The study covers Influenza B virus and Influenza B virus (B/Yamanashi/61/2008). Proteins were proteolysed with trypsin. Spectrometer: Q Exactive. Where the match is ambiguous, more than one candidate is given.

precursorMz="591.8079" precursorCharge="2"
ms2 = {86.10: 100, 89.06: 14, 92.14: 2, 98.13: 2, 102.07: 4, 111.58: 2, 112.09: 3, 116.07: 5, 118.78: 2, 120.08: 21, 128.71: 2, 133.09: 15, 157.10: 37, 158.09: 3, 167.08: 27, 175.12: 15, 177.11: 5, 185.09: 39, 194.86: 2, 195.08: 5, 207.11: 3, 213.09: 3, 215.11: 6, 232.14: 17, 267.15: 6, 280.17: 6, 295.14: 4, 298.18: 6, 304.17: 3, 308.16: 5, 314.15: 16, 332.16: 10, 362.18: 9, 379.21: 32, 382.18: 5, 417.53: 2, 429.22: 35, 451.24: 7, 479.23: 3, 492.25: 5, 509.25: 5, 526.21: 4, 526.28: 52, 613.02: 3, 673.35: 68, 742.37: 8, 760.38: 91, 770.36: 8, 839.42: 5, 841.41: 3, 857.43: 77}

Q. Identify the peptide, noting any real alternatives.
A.
1. (-17.03)-QTIPSFFFGR (prob. 99%)

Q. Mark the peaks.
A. 86.10 immonium L/I, 112.09 immonium R-NH3, 120.08 immonium F, 158.09 y1-NH3, 175.12 y1, 185.09 a2, 195.08 b2-H2O, 213.09 b2, 215.11 y2-NH3, 232.14 y2, 267.15 internal FF-CO, 295.14 internal FF, 298.18 a3, 308.16 b3-H2O, 314.15 internal PSF-H2O, 332.16 internal PSF, 362.18 y3-NH3, 379.21 y3, 382.18 internal SFF, 429.22 y7²⁺, 479.23 internal PSFF, 492.25 b5-H2O, 509.25 y4-NH3, 526.28 y4, 673.35 y5, 742.37 y6-H2O, 760.38 y6, 839.42 y7-H2O, 857.43 y7

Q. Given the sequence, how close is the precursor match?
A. The error is +12.1 ppm, given a calculated m/z of 591.8007.

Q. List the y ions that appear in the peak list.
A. y1, y2, y3, y4, y5, y6 and y7.

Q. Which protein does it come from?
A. Nucleoprotein (NP, A0A2Z5E2Z8, Influenza B), residues 540 to 549.

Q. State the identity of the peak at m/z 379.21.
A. m/z 379.21, ion y3, the last 3 residues (FGR), charge 1+.